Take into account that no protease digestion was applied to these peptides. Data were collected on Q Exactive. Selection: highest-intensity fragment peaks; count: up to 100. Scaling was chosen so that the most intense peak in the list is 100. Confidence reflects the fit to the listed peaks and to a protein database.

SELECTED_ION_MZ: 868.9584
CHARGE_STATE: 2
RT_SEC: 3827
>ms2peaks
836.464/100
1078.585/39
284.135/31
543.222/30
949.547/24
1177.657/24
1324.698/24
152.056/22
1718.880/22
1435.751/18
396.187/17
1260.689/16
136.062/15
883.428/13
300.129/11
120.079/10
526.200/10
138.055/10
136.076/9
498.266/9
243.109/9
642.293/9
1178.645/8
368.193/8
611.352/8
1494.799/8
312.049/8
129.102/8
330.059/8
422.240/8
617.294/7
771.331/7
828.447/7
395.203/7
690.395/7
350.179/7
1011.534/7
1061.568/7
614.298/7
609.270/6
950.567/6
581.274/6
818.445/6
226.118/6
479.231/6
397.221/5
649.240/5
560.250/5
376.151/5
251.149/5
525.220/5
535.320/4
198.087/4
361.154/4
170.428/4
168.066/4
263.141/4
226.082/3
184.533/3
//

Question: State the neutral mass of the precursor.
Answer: 1735.902 Da. Working: subtract the proton mass 1.00728 from the m/z, then multiply by 2.

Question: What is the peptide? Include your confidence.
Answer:
  QNGIM(+15.99)VELPQLTIHQ (99%)

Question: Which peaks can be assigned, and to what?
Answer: 226.082 (b2-NH3); 226.118 (internal PQ); 243.109 (b2); 251.149 (internal IH); 284.135 (y2); 300.129 (b3); 376.151 (internal M(+15.99)VE); 395.203 (b4-H2O); 396.187 (b4-NH3); 397.221 (y3); 498.266 (y4); 543.222 (b5-NH3); 560.250 (b5); 611.352 (y5); 642.293 (b6-NH3); 690.395 (internal PQLTIH); 771.331 (b7-NH3); 818.445 (y7-H2O); 836.464 (y7); 883.428 (b8-H2O); 949.547 (y8); 1061.568 (y9-NH3); 1078.585 (y9); 1177.657 (y10); 1260.689 (y11-CH4SO); 1324.698 (y11); 1435.751 (b13-H2O); 1494.799 (y13)

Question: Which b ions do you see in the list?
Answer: b2, b3 and b5.

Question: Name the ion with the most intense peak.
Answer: That's y7 at m/z 836.464, in other words the last 7 residues (PQLTIHQ), charge 1+.

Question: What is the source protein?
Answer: Plasma alpha-L-fucosidase (FUCA2, Q9BTY2), residues 438 to 452.